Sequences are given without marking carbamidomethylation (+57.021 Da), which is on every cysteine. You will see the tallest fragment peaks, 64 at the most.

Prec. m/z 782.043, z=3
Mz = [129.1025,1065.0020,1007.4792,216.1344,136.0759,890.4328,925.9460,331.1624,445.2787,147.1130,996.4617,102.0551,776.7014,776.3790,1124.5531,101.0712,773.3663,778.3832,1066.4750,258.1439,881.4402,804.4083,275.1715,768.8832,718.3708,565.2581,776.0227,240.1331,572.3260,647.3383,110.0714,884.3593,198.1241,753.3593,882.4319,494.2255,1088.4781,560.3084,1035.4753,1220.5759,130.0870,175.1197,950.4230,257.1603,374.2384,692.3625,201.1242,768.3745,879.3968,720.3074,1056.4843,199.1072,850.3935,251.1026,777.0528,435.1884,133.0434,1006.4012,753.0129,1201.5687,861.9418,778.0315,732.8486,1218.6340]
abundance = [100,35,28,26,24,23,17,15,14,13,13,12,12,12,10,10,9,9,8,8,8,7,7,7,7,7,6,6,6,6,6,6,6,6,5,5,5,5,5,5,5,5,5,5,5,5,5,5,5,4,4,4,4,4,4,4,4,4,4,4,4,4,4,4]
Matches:
#1 SKDYAGDAAQNVKDYASDAVQK, 0.99
Modifications: none
Chemical formula: C99H154N28O38
Monoisotopic mass: 2343.0979 Da
Order not shown by the fragments: S1-K2, G6-D7, Q10-V12
Ions assigned: imm. Q 101.07, y1-H2O 129.10, y1-NH3 130.09, imm. Y 136.08, y1 147.11, b2-H2O 198.12, b2-NH3 199.11, b2 216.13, y2-H2O 257.16, y2-NH3 258.14, y2 275.17, b3 331.16, y3 374.24, y4 445.28, b4 494.23, y5 560.31, b5 565.26, y6 647.34, y7 718.37, y14^2+ 768.88, p-NH3^3+ 776.38, y15^2+ 804.41, b9 879.40, y8 881.44, y17^2+ 890.43, y18^2+ 925.95, b18^2+ 950.42, y9 996.46, y19^2+ 1007.48, b20^2+ 1035.48, y20-NH3^2+ 1056.48, y20^2+ 1065.00, y10 1124.55, b12 1220.58

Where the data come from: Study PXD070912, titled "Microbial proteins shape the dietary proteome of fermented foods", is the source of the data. Recorded for this sample: material: tempeh; extract: SDS lysate, S-Trap tryptic peptides. Proteolysis: trypsin. Fragmentation: HCD; instrument: Orbitrap Exploris 480.